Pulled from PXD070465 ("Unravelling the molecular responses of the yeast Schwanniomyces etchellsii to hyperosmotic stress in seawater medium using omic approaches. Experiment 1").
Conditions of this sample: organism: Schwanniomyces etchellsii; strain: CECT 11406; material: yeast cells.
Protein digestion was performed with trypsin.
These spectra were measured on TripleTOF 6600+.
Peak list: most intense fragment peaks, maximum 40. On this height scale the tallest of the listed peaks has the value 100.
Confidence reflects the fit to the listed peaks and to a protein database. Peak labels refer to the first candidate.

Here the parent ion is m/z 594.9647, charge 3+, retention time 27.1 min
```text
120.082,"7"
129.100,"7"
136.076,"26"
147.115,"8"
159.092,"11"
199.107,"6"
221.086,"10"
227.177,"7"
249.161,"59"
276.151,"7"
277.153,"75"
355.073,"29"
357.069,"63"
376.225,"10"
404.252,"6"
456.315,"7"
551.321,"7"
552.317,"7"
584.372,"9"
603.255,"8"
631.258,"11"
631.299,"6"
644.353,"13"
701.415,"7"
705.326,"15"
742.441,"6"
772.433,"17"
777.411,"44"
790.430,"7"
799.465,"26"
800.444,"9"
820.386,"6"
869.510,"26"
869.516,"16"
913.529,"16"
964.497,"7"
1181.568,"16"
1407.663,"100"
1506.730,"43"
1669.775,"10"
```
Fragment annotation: 147.12 is y1 +K | 276.15 is y2 +E | 404.25 is y3 +K | 551.32 is y4 +F | 777.41 is y6 +PE | 1181.57 is y9 +SMW | 1407.66 is y11 +PE | 1506.73 is y12 +V | 1669.78 is y13 +Y | 277.15 is b2 +LY | 376.23 is b3 +V | 820.39 is b7 | 249.16 is a2 | 631.26 is int PESMW | 120.08 is immonium F | 136.08 is immonium Y | 159.09 is immonium W
Ranking:
#1 LYVPESMWPEFKEK	very strong
Elemental formula: C85H123N17O23S; Theoretical neutral mass: 1781.8698 Da; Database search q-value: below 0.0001; Precursor neutral mass: 1781.872 Da